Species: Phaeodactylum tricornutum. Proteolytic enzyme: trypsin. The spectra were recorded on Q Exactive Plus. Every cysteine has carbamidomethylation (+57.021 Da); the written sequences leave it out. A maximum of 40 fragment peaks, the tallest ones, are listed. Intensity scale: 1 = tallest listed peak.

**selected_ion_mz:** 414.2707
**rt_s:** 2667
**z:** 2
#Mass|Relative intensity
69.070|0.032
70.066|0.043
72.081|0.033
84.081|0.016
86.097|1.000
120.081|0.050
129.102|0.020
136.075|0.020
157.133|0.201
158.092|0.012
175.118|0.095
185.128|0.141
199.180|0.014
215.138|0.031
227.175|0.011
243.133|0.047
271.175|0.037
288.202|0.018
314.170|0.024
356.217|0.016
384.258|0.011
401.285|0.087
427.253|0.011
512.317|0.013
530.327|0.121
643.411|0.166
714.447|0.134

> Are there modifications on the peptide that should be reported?
No reportable modification.

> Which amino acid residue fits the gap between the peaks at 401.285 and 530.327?
Gap: 129.042 | Match: glutamate (E) | Residue mass: 129.043

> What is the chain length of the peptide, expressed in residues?
7 amino acid residues.

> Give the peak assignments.
* 175.118 = y1 +R
* 288.202 = y2 +I
* 401.285 = y3 +I
* 530.327 = y4 +E
* 643.411 = y5 +I
* 714.447 = y6 +A
* 185.128 = b2 +IA
* 427.253 = b4 +IE
* 158.092 = y1-NH3
* 271.175 = y2-NH3
* 384.258 = y3-NH3
* 512.317 = y4-H2O
* 157.133 = a2
* 199.180 = internal II-CO
* 215.138 = internal IE-CO
* 227.175 = internal II
* 243.133 = internal IE
* 314.170 = internal AIE
* 356.217 = internal IEI
* 86.097 = imm. L/I

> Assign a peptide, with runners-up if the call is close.
IAIEIIR
Match probability: 99%

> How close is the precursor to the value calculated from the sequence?
Expected m/z 414.2711; deviation -1.0 ppm.

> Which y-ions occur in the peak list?
y1, y2, y3, y4, y5 and y6.

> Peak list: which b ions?
b2 and b4.

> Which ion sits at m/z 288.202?
Identity of m/z 288.202: y2 - the last 2 residues (IR), charge 1+.